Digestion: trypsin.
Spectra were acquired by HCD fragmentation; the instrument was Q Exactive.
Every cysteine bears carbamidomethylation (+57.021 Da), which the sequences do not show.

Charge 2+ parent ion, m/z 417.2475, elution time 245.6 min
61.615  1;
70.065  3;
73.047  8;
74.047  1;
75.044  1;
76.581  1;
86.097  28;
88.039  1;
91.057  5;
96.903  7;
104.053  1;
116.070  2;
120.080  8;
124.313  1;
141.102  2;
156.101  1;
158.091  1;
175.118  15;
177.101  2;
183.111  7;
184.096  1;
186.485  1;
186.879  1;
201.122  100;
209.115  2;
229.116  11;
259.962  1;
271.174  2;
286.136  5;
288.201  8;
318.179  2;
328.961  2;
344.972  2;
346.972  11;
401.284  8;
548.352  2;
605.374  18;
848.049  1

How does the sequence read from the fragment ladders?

The precursor at m/z 417.2475 with charge 2+ has a neutral mass of 832.480 Da.

Starting from water plus a proton (19.018), the y series reads from the C-terminus:
y1 175.118: +156.100 = R
y2 288.201: +113.083 = L/I
y3 401.284: +113.083 = L/I
y4 548.352: +147.068 = F
y5 605.374: +57.022 = G
Between the last y ion and the whole peptide (MH+): 228.11 = a gap consistent with D + L/I, or E + V

b-ion ladder, read starting at the N-terminus, from a single proton (1.007):
b2 229.116: +228.109 = a gap consistent with D + L/I, or E + V, or M + P
b3 286.136: +57.020 = G

Result: [gap 228.109]GFLLR, incomplete where a mass is shown. I and L are not distinguished.

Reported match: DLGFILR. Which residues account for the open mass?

228.109 = DL (calculated 228.111)
The whole peptide comes to 832.481 Da, against 832.480 measured.

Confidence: near certain
Explained peaks: 86.097 (imm. L/I) | 88.039 (a1+) | 120.080 (imm. F) | 158.091 (y1-NH3+) | 175.118 (y1+) | 201.122 (a2+) | 229.116 (b2+) | 271.174 (y2-NH3+) | 286.136 (b3+) | 288.201 (y2+) | 318.179 (int(LGF)) | 401.284 (y3+) | 548.352 (y4+) | 605.374 (y5+)